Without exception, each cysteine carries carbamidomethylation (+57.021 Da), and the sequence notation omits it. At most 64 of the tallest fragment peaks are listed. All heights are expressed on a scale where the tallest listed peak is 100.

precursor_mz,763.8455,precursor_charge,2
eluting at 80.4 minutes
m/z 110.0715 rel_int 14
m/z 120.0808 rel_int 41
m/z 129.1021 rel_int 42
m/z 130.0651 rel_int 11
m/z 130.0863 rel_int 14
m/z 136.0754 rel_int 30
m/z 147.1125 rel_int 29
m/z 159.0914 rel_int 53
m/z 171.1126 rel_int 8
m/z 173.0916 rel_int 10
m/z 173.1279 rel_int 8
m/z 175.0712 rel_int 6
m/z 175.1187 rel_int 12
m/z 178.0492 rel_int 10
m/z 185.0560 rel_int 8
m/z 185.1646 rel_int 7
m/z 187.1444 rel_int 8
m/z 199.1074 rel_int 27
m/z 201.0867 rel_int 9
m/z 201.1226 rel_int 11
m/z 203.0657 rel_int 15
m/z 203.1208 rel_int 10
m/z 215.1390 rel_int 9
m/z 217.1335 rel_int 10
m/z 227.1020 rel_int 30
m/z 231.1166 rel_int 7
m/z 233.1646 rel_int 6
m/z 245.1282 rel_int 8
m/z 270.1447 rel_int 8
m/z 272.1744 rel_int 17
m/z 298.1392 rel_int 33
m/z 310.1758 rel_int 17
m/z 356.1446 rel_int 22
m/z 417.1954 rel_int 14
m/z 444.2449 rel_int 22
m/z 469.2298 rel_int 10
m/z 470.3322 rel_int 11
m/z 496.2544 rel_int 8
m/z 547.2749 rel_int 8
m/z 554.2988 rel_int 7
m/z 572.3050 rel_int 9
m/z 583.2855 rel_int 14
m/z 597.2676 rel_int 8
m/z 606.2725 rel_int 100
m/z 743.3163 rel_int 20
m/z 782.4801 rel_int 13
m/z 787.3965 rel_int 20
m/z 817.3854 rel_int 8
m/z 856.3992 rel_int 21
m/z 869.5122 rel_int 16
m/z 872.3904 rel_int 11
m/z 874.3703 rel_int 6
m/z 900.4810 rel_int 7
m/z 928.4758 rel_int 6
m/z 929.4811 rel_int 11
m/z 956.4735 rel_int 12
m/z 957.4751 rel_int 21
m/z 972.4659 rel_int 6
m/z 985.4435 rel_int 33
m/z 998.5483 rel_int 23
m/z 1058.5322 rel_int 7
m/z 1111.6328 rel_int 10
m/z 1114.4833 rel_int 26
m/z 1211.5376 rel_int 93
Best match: DSIPEELCSWYK, secure, 99%
Chemical formula: C68H99N15O23S | Calculated mass: 1525.6759 Da | Precursor mass error: +0.4 ppm | Matched intensity: 60%
Labelled peaks: {"606.2725": "y9++", "1211.5376": "y9", "159.0914": "imm. W", "129.1021": "y1-H2O", "985.4435": "y7", "298.1392": "b3-H2O", "136.0754": "imm. Y", "227.1020": "internal PE", "147.1125": "y1", "199.1074": "internal PE-CO", "1114.4833": "y8", "356.1446": "internal PEE", "856.3992": "y6", "743.3163": "y5", "310.1758": "y2", "203.0657": "b2", "130.0863": "y1-NH3", "583.2855": "y4", "201.1226": "internal SI", "469.2298": "internal IPEE", "597.2676": "y9-H2O++", "173.1279": "internal SI-CO", "185.0560": "b2-H2O", "496.2544": "y3", "175.0712": "a2"}
Another precursor seems to contribute: MVWIESPTNPLLK/2 at m/z 764.42, with b2 231.1166, b3 417.1954, y4 470.3322, y7 782.4801, y8 869.5122, y9 998.5483, y10 1111.6328

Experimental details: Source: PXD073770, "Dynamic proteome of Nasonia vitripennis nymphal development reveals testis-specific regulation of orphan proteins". The sample was taken from Nasonia vitripennis. Peptides were generated by digestion with trypsin. Spectra from Q Exactive HF.